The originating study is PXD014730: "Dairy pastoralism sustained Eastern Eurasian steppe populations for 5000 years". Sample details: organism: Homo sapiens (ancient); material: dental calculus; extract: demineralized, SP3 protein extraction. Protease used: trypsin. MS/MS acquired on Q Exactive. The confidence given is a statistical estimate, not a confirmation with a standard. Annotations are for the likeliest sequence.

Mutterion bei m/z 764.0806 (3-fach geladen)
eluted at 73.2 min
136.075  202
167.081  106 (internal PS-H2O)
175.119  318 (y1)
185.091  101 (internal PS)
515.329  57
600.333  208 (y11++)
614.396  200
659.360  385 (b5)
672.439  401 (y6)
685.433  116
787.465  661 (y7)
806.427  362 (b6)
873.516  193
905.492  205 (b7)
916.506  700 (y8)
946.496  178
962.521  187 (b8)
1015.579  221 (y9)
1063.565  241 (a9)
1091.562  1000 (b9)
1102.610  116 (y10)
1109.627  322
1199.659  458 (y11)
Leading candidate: RFQQVFVGEPSVEDTVAILR (almost certain)
Modified residues: none; Calculated mass: 2289.2117 Da; Precursor error: +3.6 ppm; Bonds covered: 11 of 19; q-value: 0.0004; Observed mass: 2289.220 Da; Residues whose order the peaks leave open: R1-V5, T15-L19